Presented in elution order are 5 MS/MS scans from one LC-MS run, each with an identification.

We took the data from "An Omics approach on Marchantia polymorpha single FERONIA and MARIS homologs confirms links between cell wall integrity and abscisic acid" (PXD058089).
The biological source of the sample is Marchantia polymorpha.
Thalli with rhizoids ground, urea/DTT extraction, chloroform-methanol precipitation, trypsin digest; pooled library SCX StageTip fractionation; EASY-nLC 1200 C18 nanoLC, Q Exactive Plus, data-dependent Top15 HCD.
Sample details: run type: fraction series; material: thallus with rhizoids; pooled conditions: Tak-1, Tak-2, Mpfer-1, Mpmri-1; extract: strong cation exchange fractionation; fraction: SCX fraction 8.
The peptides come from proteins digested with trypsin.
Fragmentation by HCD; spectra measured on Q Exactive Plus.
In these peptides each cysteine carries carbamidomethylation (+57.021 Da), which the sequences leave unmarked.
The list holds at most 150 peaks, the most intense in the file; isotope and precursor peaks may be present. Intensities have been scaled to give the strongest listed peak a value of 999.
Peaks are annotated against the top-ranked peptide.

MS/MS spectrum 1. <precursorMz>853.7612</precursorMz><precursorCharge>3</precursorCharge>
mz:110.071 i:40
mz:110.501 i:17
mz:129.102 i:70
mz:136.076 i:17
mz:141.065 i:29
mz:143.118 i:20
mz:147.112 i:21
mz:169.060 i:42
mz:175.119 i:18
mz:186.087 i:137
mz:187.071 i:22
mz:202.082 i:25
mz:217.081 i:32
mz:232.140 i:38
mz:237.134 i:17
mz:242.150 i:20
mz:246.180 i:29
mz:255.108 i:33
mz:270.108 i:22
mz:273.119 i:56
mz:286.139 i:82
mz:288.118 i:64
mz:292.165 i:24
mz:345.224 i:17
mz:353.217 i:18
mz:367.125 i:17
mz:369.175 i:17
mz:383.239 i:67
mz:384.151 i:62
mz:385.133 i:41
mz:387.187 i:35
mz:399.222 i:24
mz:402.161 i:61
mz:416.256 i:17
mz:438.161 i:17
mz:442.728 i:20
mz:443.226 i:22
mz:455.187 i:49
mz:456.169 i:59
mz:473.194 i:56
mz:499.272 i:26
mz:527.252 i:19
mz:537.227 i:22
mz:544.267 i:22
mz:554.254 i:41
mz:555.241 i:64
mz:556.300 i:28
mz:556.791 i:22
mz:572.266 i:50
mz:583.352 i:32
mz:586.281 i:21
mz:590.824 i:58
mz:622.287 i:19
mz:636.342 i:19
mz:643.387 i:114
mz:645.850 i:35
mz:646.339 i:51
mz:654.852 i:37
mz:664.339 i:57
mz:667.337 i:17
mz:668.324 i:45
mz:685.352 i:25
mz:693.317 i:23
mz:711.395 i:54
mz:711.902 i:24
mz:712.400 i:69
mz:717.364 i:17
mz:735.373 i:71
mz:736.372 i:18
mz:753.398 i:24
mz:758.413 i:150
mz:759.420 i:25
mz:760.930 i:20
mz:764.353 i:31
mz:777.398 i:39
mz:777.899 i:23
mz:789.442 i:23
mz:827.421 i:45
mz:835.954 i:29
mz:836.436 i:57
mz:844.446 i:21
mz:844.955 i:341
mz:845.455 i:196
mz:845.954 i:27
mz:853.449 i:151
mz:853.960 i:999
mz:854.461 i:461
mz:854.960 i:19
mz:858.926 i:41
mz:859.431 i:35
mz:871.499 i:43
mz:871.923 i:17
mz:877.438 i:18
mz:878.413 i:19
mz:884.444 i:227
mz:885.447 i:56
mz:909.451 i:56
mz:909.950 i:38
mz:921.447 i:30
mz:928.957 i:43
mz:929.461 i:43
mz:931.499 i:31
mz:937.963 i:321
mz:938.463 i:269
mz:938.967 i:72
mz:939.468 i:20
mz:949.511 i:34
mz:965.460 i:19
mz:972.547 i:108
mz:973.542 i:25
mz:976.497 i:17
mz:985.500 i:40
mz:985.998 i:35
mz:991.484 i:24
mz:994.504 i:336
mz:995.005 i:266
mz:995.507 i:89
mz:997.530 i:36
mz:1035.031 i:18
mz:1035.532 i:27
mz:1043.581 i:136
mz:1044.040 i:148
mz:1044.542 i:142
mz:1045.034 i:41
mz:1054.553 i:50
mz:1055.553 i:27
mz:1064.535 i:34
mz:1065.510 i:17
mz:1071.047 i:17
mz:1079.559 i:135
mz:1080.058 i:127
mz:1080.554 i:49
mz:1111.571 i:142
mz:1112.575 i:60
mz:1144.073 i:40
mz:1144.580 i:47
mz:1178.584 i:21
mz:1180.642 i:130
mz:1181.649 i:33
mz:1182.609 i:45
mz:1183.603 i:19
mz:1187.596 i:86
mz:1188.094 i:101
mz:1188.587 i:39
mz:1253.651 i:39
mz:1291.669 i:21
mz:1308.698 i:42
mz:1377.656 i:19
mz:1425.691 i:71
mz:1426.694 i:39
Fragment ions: y1 at 147.112, y2 at 246.180, y3 at 383.239, y5 at 583.352, y6 at 712.400, y7 at 827.421, y8 at 884.444, y8++ at 442.728, y9 at 997.530, y9++ at 499.272, y10 at 1054.553, y11 at 1111.571, y12 at 1182.609, y13 at 1253.651, y15 at 1425.691, y16++ at 777.398, y17++ at 858.926, y18++ at 909.451, y19++ at 937.963, y20++ at 994.504, y21++ at 1044.040, y22++ at 1079.559, y23++ at 1144.073, y24++ at 1187.596, b2 at 186.087, b3 at 273.119, b4 at 402.161, b5 at 473.194, b6 at 572.266, b7 at 685.352, b14 at 1377.656, y1-H2O at 129.102, y19-H2O++ at 928.957, y20-H2O++ at 985.500, y21-H2O++ at 1035.031, y21-NH3++ at 1035.532, y22-NH3++ at 1071.047, y24-H2O++ at 1178.584, b2-NH3 at 169.060, b3-H2O at 255.108, b4-H2O at 384.151, b4-NH3 at 385.133, b5-H2O at 455.187, b5-NH3 at 456.169, b6-H2O at 554.254, b6-NH3 at 555.241, b7-H2O at 667.337, b7-NH3 at 668.324, a6 at 544.267, internal DA at 187.071, internal NS at 202.082, internal SE at 217.081, internal HV at 237.134, internal SEA-H2O at 270.108, internal LGD at 286.139, internal SEA at 288.118, internal YK at 292.165, internal SEAV at 387.187, H immonium at 110.071, Y immonium at 136.076, y8++ iso1 at 443.226, y16++ iso1 at 777.899, y17++ iso1 at 859.431, y8 iso1 at 885.447, y18++ iso1 at 909.950, y19-H2O++ iso1 at 929.461, y19++ iso1 at 938.463, y19++ iso2 at 938.967, y19++ iso3 at 939.468, y20-H2O++ iso1 at 985.998, y20++ iso1 at 995.005, y20++ iso2 at 995.507, y21++ iso1 at 1044.542, y10 iso1 at 1055.553, y22++ iso1 at 1080.058, y22++ iso2 at 1080.554, y11 iso1 at 1112.575, y23++ iso1 at 1144.580, y12 iso1 at 1183.603, y24++ iso1 at 1188.094, y24++ iso2 at 1188.587, y15 iso1 at 1426.694
Assignment: ANSEAVLGTYKGDAAGGLGDESLHVK
Reliability: 0.99
Molecular formula: C109H175N31O40; Mass error: +0.2 ppm; Backbone bonds with an ion: 22 of 25; Order taken from the database: A1-N2, G12-D13, S22-L23

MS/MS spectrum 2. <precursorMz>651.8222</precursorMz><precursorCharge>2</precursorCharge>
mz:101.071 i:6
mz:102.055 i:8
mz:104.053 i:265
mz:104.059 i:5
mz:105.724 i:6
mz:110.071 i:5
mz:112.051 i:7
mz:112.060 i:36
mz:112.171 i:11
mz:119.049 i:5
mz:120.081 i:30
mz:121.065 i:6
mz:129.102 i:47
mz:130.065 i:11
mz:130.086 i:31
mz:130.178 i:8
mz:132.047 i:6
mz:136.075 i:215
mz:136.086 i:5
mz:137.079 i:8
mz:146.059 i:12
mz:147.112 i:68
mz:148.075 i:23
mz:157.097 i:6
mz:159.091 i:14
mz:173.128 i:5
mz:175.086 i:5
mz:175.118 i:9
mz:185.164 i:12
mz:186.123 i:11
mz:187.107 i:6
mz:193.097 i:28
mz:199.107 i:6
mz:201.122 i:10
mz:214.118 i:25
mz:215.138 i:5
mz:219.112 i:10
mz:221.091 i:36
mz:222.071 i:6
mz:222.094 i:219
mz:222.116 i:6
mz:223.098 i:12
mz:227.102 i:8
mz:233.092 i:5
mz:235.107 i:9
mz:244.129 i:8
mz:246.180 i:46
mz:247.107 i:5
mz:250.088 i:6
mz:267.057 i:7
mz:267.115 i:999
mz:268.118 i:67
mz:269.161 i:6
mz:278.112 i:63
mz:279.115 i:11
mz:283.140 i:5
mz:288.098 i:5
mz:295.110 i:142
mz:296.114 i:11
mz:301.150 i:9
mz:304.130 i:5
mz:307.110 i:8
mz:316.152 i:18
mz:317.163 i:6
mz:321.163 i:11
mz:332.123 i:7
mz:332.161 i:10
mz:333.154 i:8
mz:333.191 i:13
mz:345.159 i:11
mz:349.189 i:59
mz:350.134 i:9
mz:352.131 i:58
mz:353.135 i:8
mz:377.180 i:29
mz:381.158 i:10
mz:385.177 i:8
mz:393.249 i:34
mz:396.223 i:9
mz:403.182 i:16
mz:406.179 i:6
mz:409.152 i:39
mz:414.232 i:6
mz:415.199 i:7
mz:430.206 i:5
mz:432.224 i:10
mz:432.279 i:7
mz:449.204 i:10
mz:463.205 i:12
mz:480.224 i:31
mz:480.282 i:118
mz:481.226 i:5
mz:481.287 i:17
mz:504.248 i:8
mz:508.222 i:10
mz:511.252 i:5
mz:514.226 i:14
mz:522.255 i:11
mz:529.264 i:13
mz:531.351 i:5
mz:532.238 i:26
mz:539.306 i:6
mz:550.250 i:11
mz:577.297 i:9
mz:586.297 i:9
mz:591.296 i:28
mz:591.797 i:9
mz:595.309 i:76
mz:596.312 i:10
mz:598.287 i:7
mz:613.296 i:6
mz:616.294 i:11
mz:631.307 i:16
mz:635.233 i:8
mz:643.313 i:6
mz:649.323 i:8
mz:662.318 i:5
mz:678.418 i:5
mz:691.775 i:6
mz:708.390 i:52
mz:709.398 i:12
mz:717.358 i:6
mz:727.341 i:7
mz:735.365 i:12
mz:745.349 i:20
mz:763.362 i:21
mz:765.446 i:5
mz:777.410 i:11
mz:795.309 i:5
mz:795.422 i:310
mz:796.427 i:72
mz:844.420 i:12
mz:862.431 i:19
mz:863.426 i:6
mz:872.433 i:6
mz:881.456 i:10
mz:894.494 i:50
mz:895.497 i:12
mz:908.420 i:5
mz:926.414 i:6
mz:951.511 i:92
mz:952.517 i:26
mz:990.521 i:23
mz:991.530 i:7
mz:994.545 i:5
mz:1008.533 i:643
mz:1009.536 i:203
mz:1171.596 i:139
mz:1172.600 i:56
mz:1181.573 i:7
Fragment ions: y1 at 147.112, y2 at 246.180, y3 at 393.249, y4 at 480.282, y5 at 595.309, y6 at 708.390, y7 at 795.422, y8 at 894.494, y9 at 951.511, y10 at 1008.533, y11 at 1171.596, y11++ at 586.297, b2 at 295.110, b3 at 352.131, b4 at 409.152, b5 at 508.222, y1-H2O at 129.102, y1-NH3 at 130.086, y5-H2O at 577.297, y7-H2O at 777.410, y10-H2O at 990.521, a2 at 267.115, a4 at 381.158, a5 at 480.224, precursor-NH3++ at 643.313, internal GV at 157.097, internal SL-CO at 173.128, internal VS at 187.107, internal YG-CO at 193.097, internal SL at 201.122, internal GGV at 214.118, internal YG at 221.091, internal SF at 235.107, internal GVS at 244.129, internal YGG at 278.112, internal GGVS at 301.150, internal SLD at 316.152, internal DSF-H2O at 332.123, internal DSF at 350.134, internal YGGV at 377.180, internal SLDS at 403.182, internal DSFV at 449.204, M immonium at 104.053, F immonium at 120.081, Y immonium at 136.075, Y immonium iso1 at 137.079, a2 iso1 at 268.118, internal YGG iso1 at 279.115, b2 iso1 at 296.114, b3 iso1 at 353.135, a5 iso1 at 481.226, y4 iso1 at 481.287, y5 iso1 at 596.312, y6 iso1 at 709.398, y7 iso1 at 796.427, y8 iso1 at 895.497, y9 iso1 at 952.517, y10-H2O iso1 at 991.530, y10 iso1 at 1009.536, y11 iso1 at 1172.600
Assignment: MYGGVSLDSFVK
Reliability: 0.99
Molecular formula: C59H91N13O18S; Mass error: -2.1 ppm; Backbone bonds with an ion: 11 of 11; Order taken from the database: none

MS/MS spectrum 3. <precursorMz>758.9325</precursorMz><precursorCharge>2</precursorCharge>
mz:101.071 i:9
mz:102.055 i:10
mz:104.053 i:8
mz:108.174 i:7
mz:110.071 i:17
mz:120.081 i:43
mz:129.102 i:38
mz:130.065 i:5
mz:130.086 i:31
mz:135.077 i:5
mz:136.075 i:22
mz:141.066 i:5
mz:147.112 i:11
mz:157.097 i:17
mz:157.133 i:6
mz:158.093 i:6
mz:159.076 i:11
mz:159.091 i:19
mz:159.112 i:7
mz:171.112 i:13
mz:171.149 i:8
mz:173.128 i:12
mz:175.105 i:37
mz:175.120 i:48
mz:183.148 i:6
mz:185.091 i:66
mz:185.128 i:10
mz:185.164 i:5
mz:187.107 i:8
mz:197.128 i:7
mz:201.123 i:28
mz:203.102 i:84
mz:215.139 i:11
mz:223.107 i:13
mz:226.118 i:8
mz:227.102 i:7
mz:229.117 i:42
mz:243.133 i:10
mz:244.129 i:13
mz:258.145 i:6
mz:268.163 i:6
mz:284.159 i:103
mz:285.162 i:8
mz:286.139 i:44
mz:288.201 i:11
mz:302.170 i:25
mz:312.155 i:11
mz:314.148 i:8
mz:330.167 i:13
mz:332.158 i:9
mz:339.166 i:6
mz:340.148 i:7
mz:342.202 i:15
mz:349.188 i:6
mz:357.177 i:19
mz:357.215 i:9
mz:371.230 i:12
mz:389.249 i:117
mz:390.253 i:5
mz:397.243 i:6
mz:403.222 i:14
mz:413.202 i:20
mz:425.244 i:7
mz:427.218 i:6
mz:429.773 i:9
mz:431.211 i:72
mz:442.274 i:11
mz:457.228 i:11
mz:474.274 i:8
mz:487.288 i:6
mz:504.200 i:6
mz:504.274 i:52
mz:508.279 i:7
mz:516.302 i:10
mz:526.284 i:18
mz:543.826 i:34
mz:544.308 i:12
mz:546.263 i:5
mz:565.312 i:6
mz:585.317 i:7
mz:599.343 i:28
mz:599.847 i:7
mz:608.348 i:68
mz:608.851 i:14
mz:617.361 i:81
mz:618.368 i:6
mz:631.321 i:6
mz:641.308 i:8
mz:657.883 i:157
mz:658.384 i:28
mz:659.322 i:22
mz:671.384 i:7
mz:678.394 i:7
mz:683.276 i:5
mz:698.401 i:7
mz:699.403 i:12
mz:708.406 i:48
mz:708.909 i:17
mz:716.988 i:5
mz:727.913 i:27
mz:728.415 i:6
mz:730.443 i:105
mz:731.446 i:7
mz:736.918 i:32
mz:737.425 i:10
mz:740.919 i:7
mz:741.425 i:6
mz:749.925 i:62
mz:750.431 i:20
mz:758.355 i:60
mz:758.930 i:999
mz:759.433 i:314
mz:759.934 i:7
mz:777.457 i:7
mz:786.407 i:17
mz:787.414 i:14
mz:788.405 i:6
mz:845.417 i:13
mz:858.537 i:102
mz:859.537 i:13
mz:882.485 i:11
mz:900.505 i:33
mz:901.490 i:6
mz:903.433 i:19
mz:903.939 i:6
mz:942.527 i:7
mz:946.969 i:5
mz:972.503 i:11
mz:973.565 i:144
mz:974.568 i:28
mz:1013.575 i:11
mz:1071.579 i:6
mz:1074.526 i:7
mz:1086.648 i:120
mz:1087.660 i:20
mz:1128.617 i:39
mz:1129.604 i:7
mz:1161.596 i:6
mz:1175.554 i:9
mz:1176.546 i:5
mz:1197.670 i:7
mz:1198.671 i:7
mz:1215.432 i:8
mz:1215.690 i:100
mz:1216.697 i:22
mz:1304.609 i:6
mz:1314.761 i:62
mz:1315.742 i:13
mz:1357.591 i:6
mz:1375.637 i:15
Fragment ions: y1 at 175.120, y2 at 288.201, y3 at 389.249, y4 at 504.274, y5 at 617.361, y6 at 730.443, y7 at 858.537, y7++ at 429.773, y8 at 973.565, y8++ at 487.288, y9 at 1086.648, y9++ at 543.826, y10 at 1215.690, y10++ at 608.348, y11 at 1314.761, y11++ at 657.883, y12++ at 708.406, b2 at 203.102, b3 at 302.170, b4 at 431.211, b6 at 659.322, b8 at 900.505, b9 at 1013.575, b10 at 1128.617, y1-NH3 at 158.093, y5-H2O at 599.343, y6-NH3++ at 357.215, y10-H2O at 1197.670, y12-H2O++ at 699.403, b2-H2O at 185.091, b3-H2O at 284.159, b4-H2O at 413.202, b5-H2O at 526.284, b6-H2O at 641.308, b8-H2O at 882.485, a2 at 175.105, precursor-H2O++ at 749.925, precursor++ at 758.930, internal TV-CO at 173.128, internal TL-H2O at 197.128, internal TV at 201.123, internal TL at 215.139, internal VE at 229.117, internal EL at 243.133, internal DK at 244.129, internal TVE-H2O at 312.155, internal TVE at 330.167, internal VEL at 342.202, internal VELD at 457.228, E immonium at 102.055, b3-H2O iso1 at 285.162, y3 iso1 at 390.253, y10++ iso1 at 608.851, y5 iso1 at 618.368, y11++ iso1 at 658.384, y12++ iso1 at 708.909, y6 iso1 at 731.446, precursor-H2O++ iso1 at 750.431, precursor++ iso1 at 759.433, precursor++ iso2 at 759.934, y7 iso1 at 859.537, y8 iso1 at 974.568, y9 iso1 at 1087.660, y10-H2O iso1 at 1198.671, y10 iso1 at 1216.697
Assignment: TTVELDKLIDTLR
Reliability: 0.99
Molecular formula: C66H117N17O23; Mass error: -0.2 ppm; Backbone bonds with an ion: 12 of 12; Order taken from the database: none

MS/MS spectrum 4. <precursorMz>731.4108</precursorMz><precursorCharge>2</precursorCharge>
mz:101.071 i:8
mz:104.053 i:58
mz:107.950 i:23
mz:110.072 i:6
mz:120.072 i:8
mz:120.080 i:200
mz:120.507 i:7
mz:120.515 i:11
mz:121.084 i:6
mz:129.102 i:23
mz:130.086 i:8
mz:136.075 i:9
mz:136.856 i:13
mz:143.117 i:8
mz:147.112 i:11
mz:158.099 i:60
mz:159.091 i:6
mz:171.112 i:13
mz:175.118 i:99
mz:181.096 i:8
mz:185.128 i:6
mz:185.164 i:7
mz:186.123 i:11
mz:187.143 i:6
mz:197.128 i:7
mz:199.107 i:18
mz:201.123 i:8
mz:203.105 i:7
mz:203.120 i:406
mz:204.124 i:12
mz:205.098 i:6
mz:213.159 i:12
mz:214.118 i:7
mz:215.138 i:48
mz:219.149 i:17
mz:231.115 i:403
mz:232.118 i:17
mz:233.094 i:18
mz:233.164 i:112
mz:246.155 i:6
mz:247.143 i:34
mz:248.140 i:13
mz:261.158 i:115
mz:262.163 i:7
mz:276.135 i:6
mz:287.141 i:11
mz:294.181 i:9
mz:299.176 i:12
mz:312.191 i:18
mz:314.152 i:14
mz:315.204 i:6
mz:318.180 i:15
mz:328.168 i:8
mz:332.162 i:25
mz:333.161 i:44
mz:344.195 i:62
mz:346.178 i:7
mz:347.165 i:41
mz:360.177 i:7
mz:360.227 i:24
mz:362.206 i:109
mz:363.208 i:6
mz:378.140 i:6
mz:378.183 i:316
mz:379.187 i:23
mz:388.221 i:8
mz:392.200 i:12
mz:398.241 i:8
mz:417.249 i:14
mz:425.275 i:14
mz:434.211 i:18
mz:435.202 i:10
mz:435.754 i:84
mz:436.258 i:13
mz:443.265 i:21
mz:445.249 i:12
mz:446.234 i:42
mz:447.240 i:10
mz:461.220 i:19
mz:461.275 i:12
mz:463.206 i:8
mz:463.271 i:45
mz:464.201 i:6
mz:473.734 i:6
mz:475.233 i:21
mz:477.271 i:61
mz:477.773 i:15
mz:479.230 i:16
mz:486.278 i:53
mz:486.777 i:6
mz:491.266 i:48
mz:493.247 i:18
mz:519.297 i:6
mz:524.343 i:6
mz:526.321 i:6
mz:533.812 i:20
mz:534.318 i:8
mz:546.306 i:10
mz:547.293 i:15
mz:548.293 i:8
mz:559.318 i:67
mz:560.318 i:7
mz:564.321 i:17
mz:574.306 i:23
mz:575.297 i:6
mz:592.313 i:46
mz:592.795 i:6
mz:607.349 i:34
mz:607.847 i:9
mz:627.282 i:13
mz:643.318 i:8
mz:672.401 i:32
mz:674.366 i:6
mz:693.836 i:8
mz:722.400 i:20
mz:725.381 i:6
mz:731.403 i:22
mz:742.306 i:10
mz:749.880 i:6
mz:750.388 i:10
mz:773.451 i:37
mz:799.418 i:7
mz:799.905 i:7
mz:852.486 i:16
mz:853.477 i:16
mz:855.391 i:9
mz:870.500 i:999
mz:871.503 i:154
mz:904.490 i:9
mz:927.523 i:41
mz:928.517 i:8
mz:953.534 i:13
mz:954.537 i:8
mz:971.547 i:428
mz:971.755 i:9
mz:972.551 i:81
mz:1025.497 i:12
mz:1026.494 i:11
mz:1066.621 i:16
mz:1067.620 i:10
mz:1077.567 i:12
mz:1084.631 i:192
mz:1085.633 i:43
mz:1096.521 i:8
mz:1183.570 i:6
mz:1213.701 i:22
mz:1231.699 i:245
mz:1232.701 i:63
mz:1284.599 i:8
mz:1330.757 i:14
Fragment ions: y1 at 175.118, y3 at 347.165, y4 at 446.234, y5 at 559.318, y6 at 672.401, y7 at 773.451, y8 at 870.500, y8++ at 435.754, y9 at 971.547, y9++ at 486.278, y10 at 1084.631, y11 at 1231.699, y12 at 1330.757, b2 at 231.115, b3 at 378.183, b4 at 491.266, b5 at 592.313, y8-H2O at 852.486, y8-NH3 at 853.477, y9-H2O at 953.534, y9-H2O++ at 477.271, y10-H2O at 1066.621, y10-H2O++ at 533.812, y11-H2O++ at 607.349, b5-H2O at 574.306, a2 at 203.120, a4 at 463.271, a5 at 564.321, precursor-H2O++ at 722.400, precursor++ at 731.403, internal TP-CO at 171.112, internal TP-H2O at 181.096, internal IV-CO at 185.164, internal LT-CO at 187.143, internal LT-H2O at 197.128, internal TP at 199.107, internal IV at 213.159, internal LT at 215.138, internal VF-CO at 219.149, internal FL-CO at 233.164, internal VF at 247.143, internal FL at 261.158, internal LTP-H2O at 294.181, internal LTP at 312.191, internal FLT-H2O at 344.195, internal VFL at 360.227, internal FLT at 362.206, internal PTII at 425.275, internal VFLT at 461.275, internal PTIIV at 524.343, M immonium at 104.053, F immonium at 120.080, F immonium iso1 at 121.084, a2 iso1 at 204.124, b2 iso1 at 232.118, internal FL iso1 at 262.163, internal FLT iso1 at 363.208, b3 iso1 at 379.187, y8++ iso1 at 436.258, y4 iso1 at 447.240, y9-H2O++ iso1 at 477.773, y9++ iso1 at 486.777, y10-H2O++ iso1 at 534.318, y5 iso1 at 560.318, y11-H2O++ iso1 at 607.847, y8 iso1 at 871.503, y9-H2O iso1 at 954.537, y9 iso1 at 972.551, y10-H2O iso1 at 1067.620, y10 iso1 at 1085.633, y11 iso1 at 1232.701
Assignment: MVFLTPTIIVGDR
Reliability: 0.99
Molecular formula: C67H112N16O18S; Mass error: +0.6 ppm; Backbone bonds with an ion: 11 of 12; Order taken from the database: G11-D12

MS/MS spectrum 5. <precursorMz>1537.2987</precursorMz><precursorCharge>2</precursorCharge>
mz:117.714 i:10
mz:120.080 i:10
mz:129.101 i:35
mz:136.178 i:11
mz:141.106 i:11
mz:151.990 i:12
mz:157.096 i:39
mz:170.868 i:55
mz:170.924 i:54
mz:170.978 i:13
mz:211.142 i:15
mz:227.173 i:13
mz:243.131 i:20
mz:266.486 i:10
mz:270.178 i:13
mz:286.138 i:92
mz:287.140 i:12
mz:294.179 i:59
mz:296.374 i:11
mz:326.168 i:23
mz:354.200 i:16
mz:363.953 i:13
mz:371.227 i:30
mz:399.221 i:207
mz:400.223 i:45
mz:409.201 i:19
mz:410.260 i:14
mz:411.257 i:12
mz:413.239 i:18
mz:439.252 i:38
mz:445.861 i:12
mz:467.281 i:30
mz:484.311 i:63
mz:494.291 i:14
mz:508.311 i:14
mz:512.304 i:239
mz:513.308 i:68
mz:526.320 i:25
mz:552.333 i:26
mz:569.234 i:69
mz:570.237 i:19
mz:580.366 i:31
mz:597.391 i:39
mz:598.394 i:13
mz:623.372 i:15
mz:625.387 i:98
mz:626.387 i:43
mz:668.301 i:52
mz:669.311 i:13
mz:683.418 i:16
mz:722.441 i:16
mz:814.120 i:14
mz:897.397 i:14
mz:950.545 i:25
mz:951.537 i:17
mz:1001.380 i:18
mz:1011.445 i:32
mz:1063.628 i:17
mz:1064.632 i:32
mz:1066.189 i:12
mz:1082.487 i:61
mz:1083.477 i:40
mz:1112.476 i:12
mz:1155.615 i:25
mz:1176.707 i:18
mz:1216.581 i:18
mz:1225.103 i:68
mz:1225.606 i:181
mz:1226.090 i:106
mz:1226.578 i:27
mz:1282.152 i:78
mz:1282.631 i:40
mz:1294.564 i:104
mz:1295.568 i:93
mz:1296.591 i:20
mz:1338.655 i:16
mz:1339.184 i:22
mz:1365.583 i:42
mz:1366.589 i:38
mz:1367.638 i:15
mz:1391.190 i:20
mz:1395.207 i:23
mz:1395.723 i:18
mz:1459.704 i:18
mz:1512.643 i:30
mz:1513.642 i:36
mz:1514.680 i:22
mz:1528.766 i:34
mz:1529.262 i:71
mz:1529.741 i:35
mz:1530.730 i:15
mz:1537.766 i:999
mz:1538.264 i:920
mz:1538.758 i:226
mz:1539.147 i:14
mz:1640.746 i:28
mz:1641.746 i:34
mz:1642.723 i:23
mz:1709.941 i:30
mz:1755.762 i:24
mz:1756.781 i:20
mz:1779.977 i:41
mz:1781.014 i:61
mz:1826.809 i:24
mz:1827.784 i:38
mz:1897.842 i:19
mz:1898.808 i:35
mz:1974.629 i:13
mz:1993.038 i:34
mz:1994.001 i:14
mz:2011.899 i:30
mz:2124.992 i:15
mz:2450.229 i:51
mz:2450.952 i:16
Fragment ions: y2 at 294.179, y3 at 409.201, y4 at 569.234, y5 at 668.301, y7 at 897.397, y8 at 1011.445, y9 at 1082.487, y11 at 1294.564, y12 at 1365.583, y13 at 1512.643, y14 at 1640.746, y15 at 1755.762, y16 at 1826.809, y17 at 1897.842, y22++ at 1225.103, b2 at 157.096, b3 at 286.138, b4 at 399.221, b5 at 512.304, b6 at 625.387, b7 at 722.441, b9 at 950.545, b10 at 1063.628, b11 at 1176.707, y22-NH3++ at 1216.581, b5-H2O at 494.291, a2 at 129.101, a4 at 371.227, a5 at 484.311, a6 at 597.391, precursor-NH3++ at 1528.766, internal LP at 211.142, internal LI at 227.173, internal EL at 243.131, internal PID at 326.168, internal DILA at 413.239, internal LPID at 439.252, internal PIDIL at 552.333, internal PIDILA at 623.372, F immonium at 120.080, b3 iso1 at 287.140, b4 iso1 at 400.223, b5 iso1 at 513.308, y4 iso1 at 570.237, a6 iso1 at 598.394, b6 iso1 at 626.387, y22++ iso1 at 1225.606, y11 iso1 at 1295.568, y12 iso1 at 1366.589, y13 iso1 at 1513.642, precursor-NH3++ iso1 at 1529.262, y14 iso1 at 1641.746
Assignment: GVELILPIDILAADKFAPDANTQVCDFK
Reliability: 0.99
Molecular formula: C139H221N33O43S; Mass error: -0.4 ppm; Backbone bonds with an ion: 22 of 27; Order taken from the database: G1-V2, I8-D9, P18-D19, T22-Q23, F27-K28